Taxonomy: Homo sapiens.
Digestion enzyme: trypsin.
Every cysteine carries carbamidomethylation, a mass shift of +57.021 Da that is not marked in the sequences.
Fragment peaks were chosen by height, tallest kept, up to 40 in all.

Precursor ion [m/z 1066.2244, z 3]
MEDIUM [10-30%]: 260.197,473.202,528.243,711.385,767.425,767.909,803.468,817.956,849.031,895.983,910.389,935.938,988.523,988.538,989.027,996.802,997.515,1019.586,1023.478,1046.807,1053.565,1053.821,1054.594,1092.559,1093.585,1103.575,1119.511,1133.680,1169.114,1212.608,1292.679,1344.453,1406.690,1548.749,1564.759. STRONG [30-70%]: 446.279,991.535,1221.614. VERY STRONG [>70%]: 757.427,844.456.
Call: DLAIHILELLCEIVSANAETFSPDVWIK (fairly high)
Elemental formula: C146H230N34O44S
Intensity explained: 53%
Organism: Homo sapiens
Observed mass: 3195.651 Da
Order not fixed by the main ion series: D1-I13, S15-A16, N17-A18, P23-V25, I27-K28
Ion assignments: y2 (260.197); y3 (446.279); y6 (757.427); b13++ (767.425); y7 (844.456); b16++ (895.983); b18++ (988.523); b18++ isotope (989.027); y8 (991.535); y9 (1092.559); b20++ (1103.575); y10 (1221.614); y12 (1406.690); y14 (1564.759)